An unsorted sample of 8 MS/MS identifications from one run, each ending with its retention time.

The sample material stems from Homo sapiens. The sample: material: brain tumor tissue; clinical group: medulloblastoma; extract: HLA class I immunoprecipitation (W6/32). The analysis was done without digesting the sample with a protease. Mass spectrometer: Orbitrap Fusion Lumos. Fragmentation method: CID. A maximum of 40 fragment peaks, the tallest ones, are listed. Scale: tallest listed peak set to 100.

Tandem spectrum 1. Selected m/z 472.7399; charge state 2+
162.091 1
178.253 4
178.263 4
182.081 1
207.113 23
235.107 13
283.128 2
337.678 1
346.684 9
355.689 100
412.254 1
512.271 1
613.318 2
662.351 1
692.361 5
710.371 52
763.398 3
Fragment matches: y1 at 182.081, a2 at 207.113, b2 at 235.107, y2 at 283.128, y6-H2O^2+ at 346.684, y6^2+ at 355.689, y4 at 512.271, y5 at 613.318, b6 at 662.351, y6-H2O at 692.361, y6 at 710.371, b7 at 763.398
Candidate: SFPTTKTY
How sure: firm, 99%
tR = 33.1 min

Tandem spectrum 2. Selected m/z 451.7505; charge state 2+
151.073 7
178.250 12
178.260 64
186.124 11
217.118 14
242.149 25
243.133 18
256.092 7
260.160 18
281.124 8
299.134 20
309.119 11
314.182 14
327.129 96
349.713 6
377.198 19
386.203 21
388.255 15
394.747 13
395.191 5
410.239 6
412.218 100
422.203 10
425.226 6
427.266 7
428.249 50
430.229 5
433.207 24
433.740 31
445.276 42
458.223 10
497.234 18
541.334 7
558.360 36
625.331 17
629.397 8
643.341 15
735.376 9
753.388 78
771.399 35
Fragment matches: GK internal at 186.124, y2-H2O at 242.149, y2-NH3 at 243.133, b3-H2O at 256.092, y2 at 260.160, GKQ internal at 314.182, b4-H2O at 327.129, y7-H2O^2+ at 349.713, b8-H2O^2+ at 377.198, b8^2+ at 386.203, y3 at 388.255, y4-H2O at 427.266, y4-NH3 at 428.249, a5 at 430.229, y4 at 445.276, b5 at 458.223, b6-H2O at 497.234, y5-NH3 at 541.334, y5 at 558.360, b7-H2O at 625.331, y6 at 629.397, b7 at 643.341, b8-H2O at 753.388, b8 at 771.399
Candidate: EGSALGKQL
How sure: firm, 99%
tR = 29.9 min

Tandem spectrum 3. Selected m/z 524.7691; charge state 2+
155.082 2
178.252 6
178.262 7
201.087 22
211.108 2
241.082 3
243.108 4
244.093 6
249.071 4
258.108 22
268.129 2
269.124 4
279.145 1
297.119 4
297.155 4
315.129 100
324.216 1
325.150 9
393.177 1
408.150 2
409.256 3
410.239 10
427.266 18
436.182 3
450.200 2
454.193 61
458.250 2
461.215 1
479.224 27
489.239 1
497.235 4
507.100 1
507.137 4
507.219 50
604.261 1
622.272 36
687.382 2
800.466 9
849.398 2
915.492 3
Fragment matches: y2 at 249.071, b4-H2O at 409.256, b4-NH3 at 410.239, b4 at 427.266, b8^2+ at 458.250, y5-H2O at 604.261, y5 at 622.272, b6 at 687.382, b7 at 800.466, y7 at 849.398, b8 at 915.492
Candidate: AKVQPYLDD
How sure: firm, 99%
tR = 33.9 min

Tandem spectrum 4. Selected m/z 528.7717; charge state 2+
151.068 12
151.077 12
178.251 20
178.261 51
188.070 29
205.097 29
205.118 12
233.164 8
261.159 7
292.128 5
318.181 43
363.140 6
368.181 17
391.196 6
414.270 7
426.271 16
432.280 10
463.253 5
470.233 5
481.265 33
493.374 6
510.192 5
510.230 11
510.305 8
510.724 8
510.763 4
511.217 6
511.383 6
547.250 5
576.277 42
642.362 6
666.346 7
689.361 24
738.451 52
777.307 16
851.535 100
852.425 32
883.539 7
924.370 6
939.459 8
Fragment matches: y2 at 205.118, b2 at 292.128, y3 at 368.181, b3 at 391.196, y4-H2O at 463.253, y4 at 481.265, b5 at 576.277, y6 at 666.346, b6 at 689.361, b7 at 852.425, b8 at 939.459
Candidate: YQVGQLYSV
How sure: firm, 99%
Likely also present: ATLKNPILW, charge 2, m/z 528.32; its peaks: y1 at 205.097, y2 at 318.181, b4 at 414.270, y5 at 642.362, b7 at 738.451, b8 at 851.535, y7 at 883.539
tR = 61.5 min

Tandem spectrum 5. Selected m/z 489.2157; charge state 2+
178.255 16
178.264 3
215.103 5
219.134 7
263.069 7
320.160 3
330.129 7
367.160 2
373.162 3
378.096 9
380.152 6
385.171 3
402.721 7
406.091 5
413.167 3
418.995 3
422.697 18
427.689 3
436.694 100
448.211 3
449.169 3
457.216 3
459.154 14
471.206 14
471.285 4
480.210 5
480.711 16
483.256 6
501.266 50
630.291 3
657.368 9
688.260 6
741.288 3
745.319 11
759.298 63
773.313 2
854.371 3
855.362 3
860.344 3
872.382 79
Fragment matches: b2 at 215.103, y2 at 219.134, DM(ox) internal at 263.069, b3 at 330.129, DDM(ox) internal at 378.096, b4-CH4SO at 413.167, prec-CH4SO^2+ at 457.216, b4-H2O at 459.154, prec-H2O^2+ at 480.210, y5-H2O at 483.256, y5 at 501.266, y6-H2O at 630.291, b6 at 688.260, b7-H2O at 741.288, y7-H2O at 745.319, b7 at 759.298, b8-H2O at 854.371, b8-NH3 at 855.362, y8-H2O at 860.344, b8 at 872.382
Candidate: VDDM(ox)PNALS
How sure: firm, 99%
tR = 34.6 min

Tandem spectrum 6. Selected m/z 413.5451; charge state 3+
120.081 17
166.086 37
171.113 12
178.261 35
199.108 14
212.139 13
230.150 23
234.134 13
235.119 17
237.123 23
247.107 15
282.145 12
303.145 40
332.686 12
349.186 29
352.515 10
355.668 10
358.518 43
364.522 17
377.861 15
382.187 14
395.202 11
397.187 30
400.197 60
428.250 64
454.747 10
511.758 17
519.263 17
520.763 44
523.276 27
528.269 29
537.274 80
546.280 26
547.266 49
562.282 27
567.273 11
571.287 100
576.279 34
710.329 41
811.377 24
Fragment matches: immonium F at 120.081, y1 at 166.086, a2 at 171.113, b2 at 199.108, TK-H2O internal at 212.139, TK internal at 230.150, PH internal at 235.119, b3-H2O at 282.145, y2 at 303.145, y5^2+ at 355.668, y3-H2O at 382.187, y6-H2O^2+ at 397.187, y3 at 400.197, b4 at 428.250, y8-H2O^2+ at 511.758, y8^2+ at 520.763, b9-H2O^2+ at 528.269, b9^2+ at 537.274, y4 at 547.266, y9-H2O^2+ at 562.282, y9^2+ at 571.287, y5 at 710.329, y6 at 811.377
Candidate: PTTKTYFPHF
How sure: firm, 99%
tR = 48.1 min

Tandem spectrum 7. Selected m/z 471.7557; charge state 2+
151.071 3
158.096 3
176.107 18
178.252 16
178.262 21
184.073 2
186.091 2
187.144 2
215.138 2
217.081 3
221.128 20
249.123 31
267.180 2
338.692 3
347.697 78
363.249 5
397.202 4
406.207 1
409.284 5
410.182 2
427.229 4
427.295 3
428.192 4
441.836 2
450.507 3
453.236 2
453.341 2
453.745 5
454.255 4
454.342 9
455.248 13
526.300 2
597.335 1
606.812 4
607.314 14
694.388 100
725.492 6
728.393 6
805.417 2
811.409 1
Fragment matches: a2 at 221.128, b2 at 249.123, y7-H2O^2+ at 338.692, y7^2+ at 347.697, b8-H2O^2+ at 397.202, b8^2+ at 406.207, y4 at 427.229, y5 at 526.300, y6 at 597.335, y7 at 694.388, b8 at 811.409
Candidate: FTPAVHASL
How sure: firm, 99%
tR = 45.9 min

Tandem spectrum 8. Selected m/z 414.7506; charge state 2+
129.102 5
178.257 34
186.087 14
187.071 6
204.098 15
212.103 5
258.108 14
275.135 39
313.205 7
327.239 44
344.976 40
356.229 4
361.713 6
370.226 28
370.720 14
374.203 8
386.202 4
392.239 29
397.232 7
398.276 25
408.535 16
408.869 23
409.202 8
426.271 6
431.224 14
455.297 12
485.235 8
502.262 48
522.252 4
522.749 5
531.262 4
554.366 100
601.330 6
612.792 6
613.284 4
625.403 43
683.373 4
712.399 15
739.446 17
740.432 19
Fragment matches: y2-H2O at 186.087, y2-NH3 at 187.071, y2 at 204.098, y3-NH3 at 258.108, y3 at 275.135, b7^2+ at 313.205, b3 at 327.239, b8-NH3^2+ at 361.713, b8^2+ at 370.226, y4 at 374.203, b4 at 398.276, y5 at 431.224, b5 at 455.297, y6-NH3 at 485.235, y6 at 502.262, b6 at 554.366, y7 at 601.330, b7 at 625.403, y8-NH3 at 683.373, b8 at 739.446
Candidate: KVVAGVANA
How sure: firm, 99%
tR = 23.5 min